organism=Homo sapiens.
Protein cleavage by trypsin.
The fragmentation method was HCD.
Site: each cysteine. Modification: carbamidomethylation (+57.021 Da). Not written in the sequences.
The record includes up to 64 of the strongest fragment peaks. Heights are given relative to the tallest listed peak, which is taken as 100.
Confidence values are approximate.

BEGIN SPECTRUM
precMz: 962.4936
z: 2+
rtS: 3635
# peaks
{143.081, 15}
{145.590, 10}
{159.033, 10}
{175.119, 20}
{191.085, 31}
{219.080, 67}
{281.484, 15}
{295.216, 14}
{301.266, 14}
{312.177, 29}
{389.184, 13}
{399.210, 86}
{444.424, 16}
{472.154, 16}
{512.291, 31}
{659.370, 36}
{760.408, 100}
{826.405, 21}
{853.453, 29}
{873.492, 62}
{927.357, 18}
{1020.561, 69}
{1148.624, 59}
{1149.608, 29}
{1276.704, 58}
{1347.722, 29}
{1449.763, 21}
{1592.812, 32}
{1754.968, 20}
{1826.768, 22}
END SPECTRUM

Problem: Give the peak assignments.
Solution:
- 175.119: y1
- 312.177: y2
- 399.210: y3
- 512.291: y4
- 659.370: y5
- 760.408: y6
- 873.492: y7
- 1020.561: y8
- 1148.624: y9
- 1347.722: y11
- 1592.812: y14
- 853.453: y15²⁺
- 219.080: b2
- 389.184: b4
- 191.085: a2

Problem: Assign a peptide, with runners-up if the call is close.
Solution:
1) SMIGSTAQQFLTFLSHR (confidence 99%)

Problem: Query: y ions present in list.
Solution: y1, y2, y3, y4, y5, y6, y7, y8, y9, y11, y14 and y15.

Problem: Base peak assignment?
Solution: At m/z 760.408: y6, corresponding to the last 6 residues (TFLSHR), charge 1+.